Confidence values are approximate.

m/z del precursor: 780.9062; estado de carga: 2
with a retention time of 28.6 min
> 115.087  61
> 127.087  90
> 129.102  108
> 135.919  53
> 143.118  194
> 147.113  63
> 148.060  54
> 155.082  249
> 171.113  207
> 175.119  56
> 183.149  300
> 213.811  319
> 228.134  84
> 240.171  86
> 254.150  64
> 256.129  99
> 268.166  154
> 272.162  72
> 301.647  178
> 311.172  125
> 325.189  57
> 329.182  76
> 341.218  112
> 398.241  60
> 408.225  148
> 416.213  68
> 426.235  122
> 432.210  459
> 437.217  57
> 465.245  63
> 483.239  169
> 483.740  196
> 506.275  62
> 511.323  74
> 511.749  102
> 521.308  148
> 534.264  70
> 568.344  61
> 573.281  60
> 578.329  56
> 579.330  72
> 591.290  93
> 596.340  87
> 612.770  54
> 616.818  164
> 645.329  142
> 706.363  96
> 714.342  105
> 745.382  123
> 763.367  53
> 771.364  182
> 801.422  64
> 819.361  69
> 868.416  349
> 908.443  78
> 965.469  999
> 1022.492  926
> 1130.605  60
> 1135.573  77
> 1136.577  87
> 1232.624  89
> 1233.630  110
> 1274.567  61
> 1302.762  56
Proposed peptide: GLTGPIGPPGPGGAP(+15.99)GDK
Probability: 0.65
Also possible: none close
Matched peaks:
internal-GP-CO	127.09
y1-H2O	129.10
a2	143.12
y1	147.11
internal-GP	155.08
b2	171.11
b3-H2O	254.15
internal-TGP	256.13
internal-GPI	268.17
b3	272.16
b4-H2O	311.17
internal-GPIG	325.19
b4	329.18
a5	398.24
b5-H2O	408.23
b5	426.24
y4	432.21
internal-PGPGGA	437.22
y11++	483.24
y11++ iso1	483.74
y12++	511.75
b6-H2O	521.31
a7	568.34
b7-H2O	578.33
b7	596.34
y14++	616.82
y15++	645.33
y8	714.34
y9	771.36
y10	868.42
y11	965.47
y12	1022.49
y13	1135.57
y13 iso1	1136.58
y14	1232.62
y14 iso1	1233.63

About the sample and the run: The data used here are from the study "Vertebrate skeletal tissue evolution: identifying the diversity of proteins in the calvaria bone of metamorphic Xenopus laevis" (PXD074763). Species: Xenopus laevis. The study characterises the protein composition of calvaria (frontoparietal) bone from metamorphic Xenopus laevis tadpoles, to compare variation between sister proteins produced by gene duplication. Bone matrix proteins were extracted sequentially with guanidine (E1) and then EDTA (E2) and analysed by shotgun proteomics. Stage NF60 calvaria cleaned with collagenase/trypsin and dried, chondroitinase-treated, then extracted sequentially with 4 M guanidine (E1) and 0.5 M EDTA (E2). SP3 cleanup and trypsin digestion, reversed-phase nanoLC on UltiMate 3000 with Q Exactive HF-X, HCD. Recorded for this sample: material: calvaria bone (frontoparietal); time: stage NF60 (metamorphic tadpole). Cleaved with trypsin. The instrument in this experiment was Q Exactive HF-X; ions were fragmented by HCD.